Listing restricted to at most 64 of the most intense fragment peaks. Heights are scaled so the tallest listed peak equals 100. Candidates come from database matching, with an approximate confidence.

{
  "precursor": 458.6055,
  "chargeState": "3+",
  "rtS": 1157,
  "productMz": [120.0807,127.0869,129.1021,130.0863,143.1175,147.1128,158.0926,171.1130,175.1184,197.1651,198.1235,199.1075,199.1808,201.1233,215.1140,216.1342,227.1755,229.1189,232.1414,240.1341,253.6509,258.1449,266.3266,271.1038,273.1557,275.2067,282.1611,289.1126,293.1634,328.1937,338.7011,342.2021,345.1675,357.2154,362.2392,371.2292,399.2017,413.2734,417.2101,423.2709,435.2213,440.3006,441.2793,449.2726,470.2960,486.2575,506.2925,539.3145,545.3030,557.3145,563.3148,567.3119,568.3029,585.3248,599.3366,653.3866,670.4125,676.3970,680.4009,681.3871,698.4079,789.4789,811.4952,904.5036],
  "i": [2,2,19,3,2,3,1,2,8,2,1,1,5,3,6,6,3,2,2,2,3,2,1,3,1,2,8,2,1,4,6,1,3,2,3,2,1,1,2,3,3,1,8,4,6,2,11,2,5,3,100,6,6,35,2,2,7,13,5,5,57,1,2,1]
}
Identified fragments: y6 = 563.3148, b6 = 698.4079, b5 = 585.3248, y1-H2O = 129.1021, y7 = 676.3970, y5 = 506.2925, y6(2+) = 282.1611, a6 = 670.4125, b5-H2O = 567.3119, y4-H2O(2+) = 216.1342, y7(2+) = 338.7011, b5-NH3 = 568.3029, b4 = 470.2960, b6-H2O = 680.4009, y6-H2O = 545.3030, internal LI-CO = 199.1808, b6-NH3 = 681.3871, y4 = 449.2726, internal LI = 227.1755, y5(2+) = 253.6509, y3 = 362.2392, y1 = 147.1128, internal EV-CO = 201.1233, y1-NH3 = 130.0863, b3 = 357.2154, y2 = 275.2067, b2-H2O = 240.1341, b2 = 258.1449, internal EV = 229.1189, internal IG = 171.1130, b7 = 811.4952, internal IG-CO = 143.1175, internal GGSS = 289.1126, y9 = 904.5036, internal EVL = 342.2021, y8 = 789.4789, b5(2+) = 293.1634, y6-H2O(2+) = 273.1557
Putative peptide: KEVLDLIGGSSKK, almost certain, 99%
Molecular formula: C60H108N16O20
Calculated mass: 1372.7926 Da
Matched intensity: 83%
Backbone bonds with an ion: 11 of 12
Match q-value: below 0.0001
Source protein: Translation initiation factor IF-2 (infB, B2UQQ3)
Protein positions: 12-24
Organism: Akkermansia muciniphila

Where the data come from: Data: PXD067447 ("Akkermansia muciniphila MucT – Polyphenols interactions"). The sample derives from Akkermansia muciniphila ATCC BAA-835. Recorded for this sample: strain: MucT (ATCC BAA-835); material: cells; medium: basal medium; treatment: vehicle control; time: 21 h. For digestion, trypsin was used. Spectra were recorded on Orbitrap Exploris 480 using HCD fragmentation.